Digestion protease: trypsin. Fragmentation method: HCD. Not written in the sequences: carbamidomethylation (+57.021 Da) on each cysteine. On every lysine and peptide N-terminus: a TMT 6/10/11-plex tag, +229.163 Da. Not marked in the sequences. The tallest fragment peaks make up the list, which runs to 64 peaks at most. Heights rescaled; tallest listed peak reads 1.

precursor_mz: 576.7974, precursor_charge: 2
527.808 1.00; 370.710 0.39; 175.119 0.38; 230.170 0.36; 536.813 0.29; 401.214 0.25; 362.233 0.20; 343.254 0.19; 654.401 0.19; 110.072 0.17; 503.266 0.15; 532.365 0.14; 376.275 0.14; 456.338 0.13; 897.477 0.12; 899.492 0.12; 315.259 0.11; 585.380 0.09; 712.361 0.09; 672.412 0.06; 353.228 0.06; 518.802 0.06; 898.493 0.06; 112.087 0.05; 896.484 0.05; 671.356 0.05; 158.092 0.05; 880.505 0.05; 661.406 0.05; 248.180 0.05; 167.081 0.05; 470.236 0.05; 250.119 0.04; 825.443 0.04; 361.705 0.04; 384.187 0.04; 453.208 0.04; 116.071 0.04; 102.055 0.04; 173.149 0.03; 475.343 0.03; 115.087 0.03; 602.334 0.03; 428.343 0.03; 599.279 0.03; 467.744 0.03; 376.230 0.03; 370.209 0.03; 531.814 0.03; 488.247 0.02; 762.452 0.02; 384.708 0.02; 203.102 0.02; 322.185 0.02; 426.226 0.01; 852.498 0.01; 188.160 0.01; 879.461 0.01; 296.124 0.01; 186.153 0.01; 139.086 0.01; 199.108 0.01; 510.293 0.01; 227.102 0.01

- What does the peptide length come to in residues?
  The peptide has 7 residues.

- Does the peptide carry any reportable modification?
  Yes, it carries phosphorylation on S4.

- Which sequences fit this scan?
  IIES(ph)PER (near certain, 98%)

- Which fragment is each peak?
  102.055 E immonium, 112.087 R-NH3 immonium, 158.092 y1-NH3, 175.119 y1, 199.108 internal PE-CO, 227.102 internal PE, 230.170 whole tag, 315.259 a1, 343.254 b1, 384.187 y3-NH3, 401.214 y3, 428.343 a2, 456.338 b2, 470.236 y4-H3PO4, 527.808 precursor-H3PO4²⁺, 585.380 b3, 599.279 y5-H3PO4, 654.401 b4-H3PO4, 712.361 y6-H3PO4

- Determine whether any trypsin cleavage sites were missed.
  No missed sites.